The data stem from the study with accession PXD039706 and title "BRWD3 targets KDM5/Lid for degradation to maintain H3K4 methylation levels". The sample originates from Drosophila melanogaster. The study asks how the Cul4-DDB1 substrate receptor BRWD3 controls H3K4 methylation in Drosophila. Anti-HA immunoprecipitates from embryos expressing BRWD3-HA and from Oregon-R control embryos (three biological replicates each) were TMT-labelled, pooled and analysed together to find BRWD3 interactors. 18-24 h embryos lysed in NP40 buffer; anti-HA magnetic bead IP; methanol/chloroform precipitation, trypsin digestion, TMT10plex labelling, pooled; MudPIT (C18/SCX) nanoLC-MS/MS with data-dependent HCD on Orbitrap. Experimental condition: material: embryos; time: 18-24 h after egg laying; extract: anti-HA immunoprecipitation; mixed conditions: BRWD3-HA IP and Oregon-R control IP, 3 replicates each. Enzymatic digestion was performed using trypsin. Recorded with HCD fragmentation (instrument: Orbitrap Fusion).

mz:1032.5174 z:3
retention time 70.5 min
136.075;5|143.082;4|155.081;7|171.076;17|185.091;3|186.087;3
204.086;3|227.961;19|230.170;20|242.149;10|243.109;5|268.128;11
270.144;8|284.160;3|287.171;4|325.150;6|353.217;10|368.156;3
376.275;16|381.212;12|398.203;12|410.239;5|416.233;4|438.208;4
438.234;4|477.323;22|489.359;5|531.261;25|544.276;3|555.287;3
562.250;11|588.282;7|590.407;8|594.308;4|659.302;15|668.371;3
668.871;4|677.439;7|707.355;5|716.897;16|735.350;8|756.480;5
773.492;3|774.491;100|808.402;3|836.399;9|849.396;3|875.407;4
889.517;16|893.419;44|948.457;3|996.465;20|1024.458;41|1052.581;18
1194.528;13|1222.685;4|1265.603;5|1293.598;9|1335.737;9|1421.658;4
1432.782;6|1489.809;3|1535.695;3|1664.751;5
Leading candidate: (tmt)-GEDGFTGMP(ox)GVQGGAGPP(ox)GIYDPSLTK(tmt) (0.75)
Observed mass: 3094.530 Da
Matched peaks:
136.075;5 Y immonium|143.082;4 P(ox)G-CO internal|155.081;7 GP internal|171.076;17 P(ox)G internal|185.091;3 PS internal|186.087;3 QG internal
204.086;3 n/a|227.961;19 n/a|230.170;20 cleaved tag|242.149;10 n/a|243.109;5 QGG internal|268.128;11 GPP(ox) internal
270.144;8 P(ox)GV internal|284.160;3 P(ox)GI internal|287.171;4 n/a|325.150;6 GPP(ox)G internal|353.217;10 n/a|368.156;3 n/a
376.275;16 y(1)|381.212;12 PP(ox)GI internal|398.203;12 P(ox)GVQ internal|410.239;5 n/a|416.233;4 b(2)|438.208;4 n/a
438.234;4 n/a|477.323;22 y(2)|489.359;5 n/a|531.261;25 b(3)|544.276;3 PP(ox)GIY internal|555.287;3 n/a
562.250;11 P(ox)GIYD internal|588.282;7 b(4)|590.407;8 y(3)|594.308;4 n/a|659.302;15 PP(ox)GIYD internal|668.371;3 y(10)(2+)
668.871;4 y(10)(2+) 13C|677.439;7 y(4)|707.355;5 a(5)|716.897;16 y(11)(2+)|735.350;8 b(5)|756.480;5 y(5)-H2O
773.492;3 n/a|774.491;100 y(5)|808.402;3 a(6)|836.399;9 b(6)|849.396;3 n/a|875.407;4 b(7)-H2O
889.517;16 y(6)|893.419;44 b(7)|948.457;3 n/a|996.465;20 a(8)|1024.458;41 b(8)|1052.581;18 y(7)
1194.528;13 b(10)|1222.685;4 y(9)|1265.603;5 a(11)|1293.598;9 b(11)|1335.737;9 y(10)|1421.658;4 b(12)
1432.782;6 y(11)|1489.809;3 y(12)|1535.695;3 b(14)|1664.751;5 n/a